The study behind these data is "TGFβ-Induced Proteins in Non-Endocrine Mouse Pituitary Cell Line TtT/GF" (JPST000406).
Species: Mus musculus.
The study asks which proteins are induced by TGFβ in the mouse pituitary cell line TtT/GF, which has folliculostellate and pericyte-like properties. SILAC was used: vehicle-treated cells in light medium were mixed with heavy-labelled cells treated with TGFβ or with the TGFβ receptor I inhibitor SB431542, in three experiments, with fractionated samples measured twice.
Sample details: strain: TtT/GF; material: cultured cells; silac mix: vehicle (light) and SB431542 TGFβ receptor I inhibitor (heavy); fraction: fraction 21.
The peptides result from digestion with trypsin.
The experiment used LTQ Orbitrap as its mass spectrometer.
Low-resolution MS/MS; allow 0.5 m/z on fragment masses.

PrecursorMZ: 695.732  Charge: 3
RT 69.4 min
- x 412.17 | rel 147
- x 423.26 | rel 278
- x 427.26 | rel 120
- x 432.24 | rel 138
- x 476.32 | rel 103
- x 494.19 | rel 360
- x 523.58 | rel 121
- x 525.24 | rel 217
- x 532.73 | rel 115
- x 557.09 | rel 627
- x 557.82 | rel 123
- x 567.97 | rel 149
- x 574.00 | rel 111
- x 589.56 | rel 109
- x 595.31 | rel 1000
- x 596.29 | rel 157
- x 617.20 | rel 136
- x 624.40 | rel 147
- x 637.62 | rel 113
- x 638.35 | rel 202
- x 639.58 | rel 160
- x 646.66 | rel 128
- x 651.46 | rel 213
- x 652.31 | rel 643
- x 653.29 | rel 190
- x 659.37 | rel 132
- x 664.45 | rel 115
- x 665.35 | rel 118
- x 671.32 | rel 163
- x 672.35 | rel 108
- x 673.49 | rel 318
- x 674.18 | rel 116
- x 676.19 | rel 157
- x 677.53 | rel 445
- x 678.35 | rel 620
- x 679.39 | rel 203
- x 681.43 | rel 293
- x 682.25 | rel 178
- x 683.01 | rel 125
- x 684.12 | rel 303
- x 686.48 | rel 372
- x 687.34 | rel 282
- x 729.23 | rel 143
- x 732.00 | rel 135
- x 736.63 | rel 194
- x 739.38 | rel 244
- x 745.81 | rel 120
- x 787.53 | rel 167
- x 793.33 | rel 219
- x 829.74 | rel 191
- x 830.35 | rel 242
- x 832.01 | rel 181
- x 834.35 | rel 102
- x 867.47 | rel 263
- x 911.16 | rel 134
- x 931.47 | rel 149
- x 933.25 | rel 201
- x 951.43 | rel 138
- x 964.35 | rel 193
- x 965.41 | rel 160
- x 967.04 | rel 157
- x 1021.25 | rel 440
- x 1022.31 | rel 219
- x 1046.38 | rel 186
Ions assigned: 423.26 = y(4) | 494.19 = y(5) +A | 595.31 = y(6) +T | 793.33 = y(8) +VV | 964.35 = y(10) +GN | 1021.25 = y(11) +G | 567.97 = y(12)^2 +I | 617.20 = y(13)^2 +V | 681.43 = y(14)^2 +Q | 951.43 = b(8) | 532.73 = b(9)^2 +I | 745.81 = b(14)^2 | 832.01 = b(16)^2 +TA | 867.47 = b(17)^2 +A | 931.47 = b(18)^2 +Q | 967.04 = b(19)^2 +A | 834.35 = b(7)-H2O | 476.32 = b(8)^2 or y(5)-H2O | 596.29 = y(6)+i | 1022.31 = y(11)+i
Candidate sequences:
- EK[+6.0201]YPSLQVIGGNVVTAAQAK[+6.0201] 99%
Chemical formula: C80[13C]12H153N25O29 | Calculated mass: 2084.1669 Da | Intensity explained: 34% | From protein: Inosine-5'-monophosphate dehydrogenase 2 (Impdh2, P24547) | Organism: Mus musculus | Measured neutral mass: 2084.174 Da | Residues the ladder does not order: E1-L6, G11-N12